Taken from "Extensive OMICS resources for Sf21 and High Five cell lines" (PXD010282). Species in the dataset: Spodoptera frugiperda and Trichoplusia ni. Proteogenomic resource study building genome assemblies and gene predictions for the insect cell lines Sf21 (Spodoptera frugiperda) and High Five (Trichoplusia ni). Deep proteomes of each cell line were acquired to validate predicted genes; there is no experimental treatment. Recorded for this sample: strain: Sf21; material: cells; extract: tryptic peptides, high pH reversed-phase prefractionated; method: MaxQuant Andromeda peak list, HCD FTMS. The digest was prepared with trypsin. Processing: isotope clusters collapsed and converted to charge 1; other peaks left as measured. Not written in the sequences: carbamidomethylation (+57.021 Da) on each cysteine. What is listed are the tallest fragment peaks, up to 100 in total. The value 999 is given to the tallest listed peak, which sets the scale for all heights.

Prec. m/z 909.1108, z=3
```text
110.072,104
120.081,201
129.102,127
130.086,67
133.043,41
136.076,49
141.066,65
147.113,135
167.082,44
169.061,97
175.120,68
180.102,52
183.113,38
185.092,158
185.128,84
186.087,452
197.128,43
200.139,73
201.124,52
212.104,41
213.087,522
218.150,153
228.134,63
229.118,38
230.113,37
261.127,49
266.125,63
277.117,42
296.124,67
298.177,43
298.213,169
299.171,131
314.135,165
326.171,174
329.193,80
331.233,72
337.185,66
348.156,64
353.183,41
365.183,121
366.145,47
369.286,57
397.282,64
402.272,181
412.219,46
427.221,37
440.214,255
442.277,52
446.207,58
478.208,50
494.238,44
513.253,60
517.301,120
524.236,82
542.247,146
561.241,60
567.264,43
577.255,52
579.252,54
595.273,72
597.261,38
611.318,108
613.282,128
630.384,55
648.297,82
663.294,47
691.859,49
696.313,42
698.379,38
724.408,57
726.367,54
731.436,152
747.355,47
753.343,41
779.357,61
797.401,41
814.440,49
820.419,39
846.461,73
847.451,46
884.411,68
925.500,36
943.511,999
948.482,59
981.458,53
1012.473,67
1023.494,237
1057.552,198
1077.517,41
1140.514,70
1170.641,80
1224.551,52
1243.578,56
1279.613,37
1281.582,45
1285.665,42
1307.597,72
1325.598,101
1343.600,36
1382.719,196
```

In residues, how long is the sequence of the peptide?
A total of 25 residues.

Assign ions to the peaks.
147.113 -> y1; 218.150 -> y2; 331.233 -> y3; 402.272 -> y4; 517.301 -> y5; 630.384 -> y6; 731.436 -> y7; 846.461 -> y8; 943.511 -> y9; 1057.552 -> y10; 1170.641 -> y11; 1285.665 -> y12; 1382.719 -> y13; 691.859 -> y13++; 186.087 -> b2; 299.171 -> b3; 446.207 -> b4; 577.255 -> b5; 747.355 -> b7; 884.411 -> b8; 1012.473 -> b9; 1343.600 -> b12; 129.102 -> y1-H2O; 130.086 -> y1-NH3; 200.139 -> y2-H2O; 201.124 -> y2-NH3; 925.500 -> y9-H2O; 169.061 -> b2-NH3; 513.253 -> b5-CH4SO; 820.419 -> b8-CH4SO; 1077.517 -> b10-CH4SO; 1224.551 -> b11-H2O; 1279.613 -> b12-CH4SO; 1325.598 -> b12-H2O; 1281.582 -> b24-NH3++; 185.092 -> internal PD-CO; 185.128 -> internal AL; 212.104 -> internal NP; 213.087 -> internal PD; 228.134 -> internal NI; 229.118 -> internal DL; 261.127 -> internal IM(+15.99); 266.125 -> internal HQ; 296.124 -> internal TPD-H2O; 314.135 -> internal TPD; 326.171 -> internal PDL; 427.221 -> internal TPDL; 440.214 -> internal PDLN; 494.238 -> internal VHQE; 542.247 -> internal PDTLD; 613.282 -> internal PDTLDA; 110.072 -> H immonium

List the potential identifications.
ANIM(+15.99)MAVHQETTPDLNPDTLDALAK
Certainty: 90%
Runners-up: ANIMM(+15.99)AVHQETTPDLNPDTLDALAK (10%)
Too few site-determining ions to place the modification firmly.

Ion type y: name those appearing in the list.
y1, y2, y3, y4, y5, y6, y7, y8, y9, y10, y11, y12 and y13.

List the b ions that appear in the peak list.
b2, b3, b4, b5, b7, b8, b9 and b12.

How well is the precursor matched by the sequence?
Using the theoretical m/z of 909.1106, one obtains an error of +0.3 ppm.